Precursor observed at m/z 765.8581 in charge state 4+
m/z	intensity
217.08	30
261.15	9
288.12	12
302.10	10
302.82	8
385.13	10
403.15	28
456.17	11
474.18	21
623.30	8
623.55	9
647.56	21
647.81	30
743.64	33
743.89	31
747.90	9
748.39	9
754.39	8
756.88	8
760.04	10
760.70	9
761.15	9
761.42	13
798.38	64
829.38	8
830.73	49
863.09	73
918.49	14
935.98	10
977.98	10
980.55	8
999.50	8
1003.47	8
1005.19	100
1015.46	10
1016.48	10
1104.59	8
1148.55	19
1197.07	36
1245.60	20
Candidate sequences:
- TDADAPPPPEDWEEHVNRTGWTVAQNK, probability 0.90
Modified residues: none | Mass error: +0.8 ppm | Intensity explained: 50% | From protein: KAT8 regulatory NSL complex subunit 3 (Kansl3, A2RSY1) | Protein's organism: Mus musculus
Explained peaks: 217.08: b2; 261.15: y2; 288.12: b3; 302.10: int DAD; 385.13: b4-H2O; 403.15: b4; 456.17: b5-H2O; 474.18: b5; 798.38: y20+++; 830.73: y21+++; 863.09: y22+++; 977.98: y16++; 1148.55: y19++; 1197.07: y20++; 1245.60: y21++

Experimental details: Sample origin: Mus musculus. Conditions of this sample: strain: NRAS-mutated mouse melanoma cells; material: cultured melanoma cells; medium: HAM F-12 with 10% fetal bovine serum; extract: anti-ARAF immunoprecipitation, on-bead tryptic digest. Protease used: trypsin. The mass spectrometer used was Q Exactive HF-X, with HCD as the fragmentation method.